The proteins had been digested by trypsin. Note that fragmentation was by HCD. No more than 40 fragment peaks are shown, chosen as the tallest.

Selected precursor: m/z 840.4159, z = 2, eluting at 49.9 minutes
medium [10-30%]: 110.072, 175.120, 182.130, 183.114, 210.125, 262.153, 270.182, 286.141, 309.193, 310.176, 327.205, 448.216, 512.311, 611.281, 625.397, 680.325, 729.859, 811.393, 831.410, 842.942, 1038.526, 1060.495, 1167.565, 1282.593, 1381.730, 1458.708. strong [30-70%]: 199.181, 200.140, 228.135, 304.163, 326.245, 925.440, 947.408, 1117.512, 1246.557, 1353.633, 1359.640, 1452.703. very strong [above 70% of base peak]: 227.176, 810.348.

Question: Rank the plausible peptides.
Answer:
- QVVADELNSLYGESR (0.99)

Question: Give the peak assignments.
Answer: 175.120 y1, 200.140 a2, 210.125 b2-H2O, 228.135 b2, 262.153 y2, 270.182 internal-VVA, 286.141 internal-VAD, 309.193 b3-H2O, 310.176 b3-NH3, 327.205 b3, 448.216 y4, 611.281 y5, 811.393 y7, 831.410 p-H2O++, 925.440 y8, 1038.526 y9, 1167.565 y10, 1282.593 y11, 1353.633 y12, 1452.703 y13

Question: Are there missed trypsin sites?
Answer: None present.